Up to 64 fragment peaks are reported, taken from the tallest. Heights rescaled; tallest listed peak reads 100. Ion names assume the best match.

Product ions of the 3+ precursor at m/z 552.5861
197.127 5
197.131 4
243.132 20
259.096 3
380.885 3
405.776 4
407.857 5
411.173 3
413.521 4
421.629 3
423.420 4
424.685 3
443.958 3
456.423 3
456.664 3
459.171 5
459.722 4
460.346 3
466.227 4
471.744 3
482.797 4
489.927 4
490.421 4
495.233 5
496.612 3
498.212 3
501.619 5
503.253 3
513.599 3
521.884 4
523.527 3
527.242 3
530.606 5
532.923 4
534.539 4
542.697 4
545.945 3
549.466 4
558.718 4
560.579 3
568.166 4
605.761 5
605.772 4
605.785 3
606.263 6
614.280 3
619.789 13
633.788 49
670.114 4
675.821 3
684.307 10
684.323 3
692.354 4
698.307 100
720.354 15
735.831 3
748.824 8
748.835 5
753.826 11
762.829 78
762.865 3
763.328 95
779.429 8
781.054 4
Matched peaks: 243.132: y2-H2O; 466.227: b11^2+; 633.788: b14^2+; 698.307: b15^2+; 720.354: b8; 735.831: y14^2+; 753.826: b16-H2O^2+; 762.829: b16^2+; 763.328: b16^2+ isotope
Leading candidate: GGAPGSRHPGGGDYEEL 90%
Modified residues: none | Formula: C69H102N22O26 | Precursor error: +1.8 ppm | Matched intensity: 61% | Bond coverage: 6 of 16 | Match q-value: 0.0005 | From protein: Rab-like protein 6 (Rabl6, Q5U3K5) | Taxon: Mus musculus

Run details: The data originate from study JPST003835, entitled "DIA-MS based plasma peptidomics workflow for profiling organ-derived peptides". Source species: Mus musculus. Sample details: material: cerebellum; extract: endogenous peptide extract. Proteolytic digestion was not part of the sample preparation. The mass spectrometer used for acquisition was timsTOF HT.